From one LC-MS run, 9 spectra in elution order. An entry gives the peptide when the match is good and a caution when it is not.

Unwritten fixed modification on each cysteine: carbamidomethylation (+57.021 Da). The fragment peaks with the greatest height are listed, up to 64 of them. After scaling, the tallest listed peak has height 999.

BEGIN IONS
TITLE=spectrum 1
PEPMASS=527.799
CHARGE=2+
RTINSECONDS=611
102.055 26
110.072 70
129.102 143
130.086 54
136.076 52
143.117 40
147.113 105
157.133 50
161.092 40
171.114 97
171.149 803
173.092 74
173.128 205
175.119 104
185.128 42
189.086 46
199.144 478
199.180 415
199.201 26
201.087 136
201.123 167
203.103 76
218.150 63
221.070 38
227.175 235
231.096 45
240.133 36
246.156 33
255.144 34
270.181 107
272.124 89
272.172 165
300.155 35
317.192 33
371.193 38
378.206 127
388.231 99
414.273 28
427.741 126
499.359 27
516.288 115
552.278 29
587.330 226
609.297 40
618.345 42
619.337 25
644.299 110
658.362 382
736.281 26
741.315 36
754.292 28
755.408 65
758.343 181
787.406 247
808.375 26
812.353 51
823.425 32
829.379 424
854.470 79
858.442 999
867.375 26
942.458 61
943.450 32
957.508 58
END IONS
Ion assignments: no ion series assigned
Candidate sequences: no confident match

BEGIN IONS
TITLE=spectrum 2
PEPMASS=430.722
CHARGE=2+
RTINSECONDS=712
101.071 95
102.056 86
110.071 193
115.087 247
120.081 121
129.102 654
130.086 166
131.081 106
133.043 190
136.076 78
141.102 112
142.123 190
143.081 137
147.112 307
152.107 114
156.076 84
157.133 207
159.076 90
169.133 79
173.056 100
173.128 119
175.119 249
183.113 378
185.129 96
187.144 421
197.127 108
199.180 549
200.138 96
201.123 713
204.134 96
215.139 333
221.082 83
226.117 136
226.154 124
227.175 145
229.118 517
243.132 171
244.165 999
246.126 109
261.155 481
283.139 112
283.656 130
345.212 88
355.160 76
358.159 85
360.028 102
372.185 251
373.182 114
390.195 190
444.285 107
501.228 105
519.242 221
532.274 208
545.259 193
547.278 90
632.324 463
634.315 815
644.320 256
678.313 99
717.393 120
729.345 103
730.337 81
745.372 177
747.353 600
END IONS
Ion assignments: 147.112 y1, 261.155 y2, 390.195 y3, 519.242 y4, 632.324 y5, 747.353 y6, 229.118 b2, 129.102 y1-H2O, 130.086 y1-NH3, 372.185 y3-H2O, 501.228 y4-H2O, 729.345 y6-H2O, 201.123 a2, 358.159 internal DLE, 102.056 immonium E
Candidate sequences:
1. LDLEENK (fairly high, 95%)
Chemical formula: C36H61N9O15 | Theoretical neutral mass: 859.4287 Da | Intensity explained: 35% | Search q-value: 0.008 | Order not fixed by the main ion series: none

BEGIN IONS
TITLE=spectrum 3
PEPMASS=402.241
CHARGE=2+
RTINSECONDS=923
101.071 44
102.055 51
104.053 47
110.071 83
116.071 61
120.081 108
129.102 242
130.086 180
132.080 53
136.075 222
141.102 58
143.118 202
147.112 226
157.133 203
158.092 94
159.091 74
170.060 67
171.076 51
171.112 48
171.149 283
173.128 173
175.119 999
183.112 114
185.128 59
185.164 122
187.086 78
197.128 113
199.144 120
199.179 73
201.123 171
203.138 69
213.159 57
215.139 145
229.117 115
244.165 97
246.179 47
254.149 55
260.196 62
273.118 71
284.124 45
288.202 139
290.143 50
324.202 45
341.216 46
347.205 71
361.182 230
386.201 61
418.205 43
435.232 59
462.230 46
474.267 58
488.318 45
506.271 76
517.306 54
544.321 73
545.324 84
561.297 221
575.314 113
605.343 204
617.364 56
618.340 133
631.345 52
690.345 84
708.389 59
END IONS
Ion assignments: no ion series assigned
Candidate sequences: no peptide assigned

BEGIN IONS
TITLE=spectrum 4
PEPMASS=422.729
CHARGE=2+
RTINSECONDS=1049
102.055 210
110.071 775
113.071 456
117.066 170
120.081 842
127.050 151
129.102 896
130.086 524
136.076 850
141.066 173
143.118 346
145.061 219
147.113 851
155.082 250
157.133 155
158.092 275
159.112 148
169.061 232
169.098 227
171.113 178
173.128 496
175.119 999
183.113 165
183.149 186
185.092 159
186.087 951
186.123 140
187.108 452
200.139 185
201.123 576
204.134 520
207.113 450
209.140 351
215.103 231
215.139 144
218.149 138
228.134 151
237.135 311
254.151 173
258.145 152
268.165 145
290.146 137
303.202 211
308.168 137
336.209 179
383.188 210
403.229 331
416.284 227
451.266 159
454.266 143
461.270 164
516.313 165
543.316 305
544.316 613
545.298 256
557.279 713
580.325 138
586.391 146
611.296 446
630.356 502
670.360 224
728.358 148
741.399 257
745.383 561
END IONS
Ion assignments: 175.119 y1, 290.146 y2, 403.229 y3, 516.313 y4, 630.356 y5, 745.383 y6, 215.103 b2, 158.092 y1-NH3, 728.358 y6-NH3, 187.108 a2
Candidate sequences:
1. VDNLLDR (fairly high, 95%)
Chemical formula: C35H61N11O13 | Theoretical neutral mass: 843.4450 Da | Intensity explained: 18% | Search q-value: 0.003 | Order not fixed by the main ion series: none

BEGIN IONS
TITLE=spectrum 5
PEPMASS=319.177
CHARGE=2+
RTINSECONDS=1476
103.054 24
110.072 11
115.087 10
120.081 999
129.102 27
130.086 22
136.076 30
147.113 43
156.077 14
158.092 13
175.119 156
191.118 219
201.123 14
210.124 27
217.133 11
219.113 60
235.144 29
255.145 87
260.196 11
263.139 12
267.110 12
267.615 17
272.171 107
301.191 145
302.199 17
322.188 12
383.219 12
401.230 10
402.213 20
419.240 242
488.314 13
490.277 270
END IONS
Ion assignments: no ion series assigned
Candidate sequences: unassigned

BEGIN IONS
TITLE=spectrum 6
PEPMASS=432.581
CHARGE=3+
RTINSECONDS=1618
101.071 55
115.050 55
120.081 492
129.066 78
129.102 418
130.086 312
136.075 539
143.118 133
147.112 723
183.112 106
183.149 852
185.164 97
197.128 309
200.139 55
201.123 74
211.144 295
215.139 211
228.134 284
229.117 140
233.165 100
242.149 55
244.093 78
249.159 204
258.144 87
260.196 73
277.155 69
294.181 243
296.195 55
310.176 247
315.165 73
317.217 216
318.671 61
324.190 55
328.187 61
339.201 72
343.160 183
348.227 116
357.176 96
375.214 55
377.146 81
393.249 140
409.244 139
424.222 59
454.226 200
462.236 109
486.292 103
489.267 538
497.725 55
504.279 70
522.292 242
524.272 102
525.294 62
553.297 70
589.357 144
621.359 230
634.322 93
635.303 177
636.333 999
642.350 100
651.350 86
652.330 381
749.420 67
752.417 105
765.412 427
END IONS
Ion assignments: 147.112 y1, 642.350 y6, 228.134 b2, 343.160 b3, 129.102 y1-H2O, 130.086 y1-NH3, 424.222 b4-H2O, 524.272 b5-NH3, 101.071 a1, 200.139 a2, 315.165 a3
Candidate sequences:
1. QVDVVISTIGHK (low, 40%)

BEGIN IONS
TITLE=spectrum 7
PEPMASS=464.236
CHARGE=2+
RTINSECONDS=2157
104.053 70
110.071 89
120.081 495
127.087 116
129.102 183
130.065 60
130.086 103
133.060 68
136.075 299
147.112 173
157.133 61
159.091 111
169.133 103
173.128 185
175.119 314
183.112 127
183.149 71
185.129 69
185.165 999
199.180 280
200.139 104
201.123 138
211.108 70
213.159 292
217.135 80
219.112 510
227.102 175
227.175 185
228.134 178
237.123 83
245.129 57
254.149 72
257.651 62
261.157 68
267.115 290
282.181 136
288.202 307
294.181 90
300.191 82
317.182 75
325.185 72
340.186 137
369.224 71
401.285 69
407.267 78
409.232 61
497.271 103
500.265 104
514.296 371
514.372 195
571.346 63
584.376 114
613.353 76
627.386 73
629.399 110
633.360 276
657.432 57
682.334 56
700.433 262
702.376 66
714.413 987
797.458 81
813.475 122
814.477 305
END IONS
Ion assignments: 147.112 y1, 294.181 y2, 407.267 y3, 633.360 y5, 317.182 y5²⁺, 129.102 y1-H2O, 130.086 y1-NH3, 267.115 a2, 104.053 immonium M, 120.081 immonium F, 136.075 immonium Y
Candidate sequences:
1. YMPELFK (low, 45%)

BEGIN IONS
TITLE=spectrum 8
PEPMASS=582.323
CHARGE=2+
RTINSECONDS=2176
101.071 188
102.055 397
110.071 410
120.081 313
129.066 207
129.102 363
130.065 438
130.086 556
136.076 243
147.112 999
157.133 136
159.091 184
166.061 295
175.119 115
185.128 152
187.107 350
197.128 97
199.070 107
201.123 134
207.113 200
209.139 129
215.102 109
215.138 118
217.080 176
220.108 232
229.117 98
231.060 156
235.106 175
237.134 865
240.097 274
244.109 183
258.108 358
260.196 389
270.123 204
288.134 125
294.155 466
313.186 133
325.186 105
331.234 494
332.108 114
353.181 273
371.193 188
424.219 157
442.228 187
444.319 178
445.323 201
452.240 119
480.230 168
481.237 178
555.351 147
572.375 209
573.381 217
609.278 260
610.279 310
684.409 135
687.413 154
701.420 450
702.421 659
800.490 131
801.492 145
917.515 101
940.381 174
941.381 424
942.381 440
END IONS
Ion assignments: 175.119 y1, 687.413 y6, 800.490 y7, 235.106 b2, 207.113 a2, 101.071 immonium Q, 102.055 immonium E, 136.076 immonium Y
Candidate sequences:
1. AYEIALSQIR (low, 50%)

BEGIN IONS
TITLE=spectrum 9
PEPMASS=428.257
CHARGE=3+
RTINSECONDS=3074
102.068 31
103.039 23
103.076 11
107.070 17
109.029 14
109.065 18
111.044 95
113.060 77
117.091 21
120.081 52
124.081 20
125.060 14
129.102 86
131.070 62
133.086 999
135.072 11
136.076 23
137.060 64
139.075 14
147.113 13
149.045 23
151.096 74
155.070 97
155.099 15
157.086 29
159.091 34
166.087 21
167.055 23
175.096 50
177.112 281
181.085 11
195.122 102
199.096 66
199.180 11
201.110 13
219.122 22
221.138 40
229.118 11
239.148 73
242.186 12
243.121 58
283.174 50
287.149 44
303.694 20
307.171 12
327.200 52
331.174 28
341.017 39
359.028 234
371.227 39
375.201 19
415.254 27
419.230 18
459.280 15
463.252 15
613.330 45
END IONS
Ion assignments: no ion series assigned
Candidate sequences: none found

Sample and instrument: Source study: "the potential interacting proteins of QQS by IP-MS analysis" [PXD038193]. Origin (species): Arabidopsis thaliana. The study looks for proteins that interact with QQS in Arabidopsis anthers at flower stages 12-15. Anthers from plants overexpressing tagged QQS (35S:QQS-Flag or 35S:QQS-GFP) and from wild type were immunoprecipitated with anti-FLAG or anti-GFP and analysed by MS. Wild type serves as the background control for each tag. The sample: material: anthers; time: flower stage 12-15; genotype: wild type; extract: anti-FLAG immunoprecipitation. Proteolysis: trypsin. The instrument in this experiment was LTQ; ions were fragmented by HCD.